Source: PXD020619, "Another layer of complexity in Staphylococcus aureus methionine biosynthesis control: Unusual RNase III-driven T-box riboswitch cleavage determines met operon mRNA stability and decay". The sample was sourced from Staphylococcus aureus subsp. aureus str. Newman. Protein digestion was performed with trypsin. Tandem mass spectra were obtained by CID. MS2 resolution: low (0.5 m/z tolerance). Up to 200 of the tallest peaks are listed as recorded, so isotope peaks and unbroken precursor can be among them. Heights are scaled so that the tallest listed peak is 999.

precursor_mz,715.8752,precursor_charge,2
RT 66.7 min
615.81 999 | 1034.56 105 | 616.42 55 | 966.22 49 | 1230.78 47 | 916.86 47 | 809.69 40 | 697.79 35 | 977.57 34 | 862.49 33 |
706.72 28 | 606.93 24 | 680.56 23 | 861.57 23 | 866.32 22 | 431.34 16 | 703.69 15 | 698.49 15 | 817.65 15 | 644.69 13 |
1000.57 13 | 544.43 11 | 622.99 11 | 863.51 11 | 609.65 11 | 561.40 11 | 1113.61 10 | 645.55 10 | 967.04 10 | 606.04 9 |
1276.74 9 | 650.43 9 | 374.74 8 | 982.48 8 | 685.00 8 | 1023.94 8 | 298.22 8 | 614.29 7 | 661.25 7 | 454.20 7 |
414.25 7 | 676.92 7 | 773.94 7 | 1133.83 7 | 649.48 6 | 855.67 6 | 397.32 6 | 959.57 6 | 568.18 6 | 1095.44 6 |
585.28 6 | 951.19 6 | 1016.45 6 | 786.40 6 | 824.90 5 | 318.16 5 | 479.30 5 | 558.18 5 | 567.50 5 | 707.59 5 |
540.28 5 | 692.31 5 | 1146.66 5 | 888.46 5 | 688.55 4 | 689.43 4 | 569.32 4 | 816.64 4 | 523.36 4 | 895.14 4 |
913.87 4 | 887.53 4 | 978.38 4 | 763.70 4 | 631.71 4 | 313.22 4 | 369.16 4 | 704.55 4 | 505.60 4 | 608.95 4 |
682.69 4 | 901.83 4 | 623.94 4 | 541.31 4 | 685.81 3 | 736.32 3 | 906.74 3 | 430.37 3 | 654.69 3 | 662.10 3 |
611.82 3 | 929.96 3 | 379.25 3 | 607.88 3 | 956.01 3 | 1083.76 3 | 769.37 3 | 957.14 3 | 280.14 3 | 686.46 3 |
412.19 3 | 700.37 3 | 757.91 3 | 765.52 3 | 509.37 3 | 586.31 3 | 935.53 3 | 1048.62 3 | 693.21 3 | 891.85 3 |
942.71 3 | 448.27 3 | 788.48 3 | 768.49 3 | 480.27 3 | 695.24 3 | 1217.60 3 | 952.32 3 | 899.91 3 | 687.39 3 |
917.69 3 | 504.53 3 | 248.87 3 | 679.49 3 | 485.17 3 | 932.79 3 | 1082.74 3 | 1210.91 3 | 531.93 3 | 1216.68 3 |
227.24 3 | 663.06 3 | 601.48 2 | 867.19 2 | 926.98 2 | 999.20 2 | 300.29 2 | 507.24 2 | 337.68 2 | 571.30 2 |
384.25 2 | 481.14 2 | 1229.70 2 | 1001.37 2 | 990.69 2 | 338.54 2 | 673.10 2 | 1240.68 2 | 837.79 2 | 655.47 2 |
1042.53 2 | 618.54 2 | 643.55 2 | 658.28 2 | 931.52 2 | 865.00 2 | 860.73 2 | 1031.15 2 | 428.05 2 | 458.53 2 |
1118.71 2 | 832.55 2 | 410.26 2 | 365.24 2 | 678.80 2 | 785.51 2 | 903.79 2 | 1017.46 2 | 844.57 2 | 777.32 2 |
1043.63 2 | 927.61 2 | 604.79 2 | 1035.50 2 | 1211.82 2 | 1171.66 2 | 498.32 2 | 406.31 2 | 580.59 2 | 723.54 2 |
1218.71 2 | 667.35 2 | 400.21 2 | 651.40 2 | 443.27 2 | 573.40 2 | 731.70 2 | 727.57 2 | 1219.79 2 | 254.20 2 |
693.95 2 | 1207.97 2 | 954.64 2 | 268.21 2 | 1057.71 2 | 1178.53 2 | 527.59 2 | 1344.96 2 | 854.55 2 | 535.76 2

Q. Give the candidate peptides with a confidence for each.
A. AEPVGC(cam)TATILYK(+8)
Confidence: 99%

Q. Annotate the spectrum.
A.
606.93 → y11-H2O^2
615.81 → y11^2
680.56 → y12^2
977.57 → y8
978.38 → y8 iso1
1034.56 → y9
1035.50 → y9 iso1
1230.78 → y11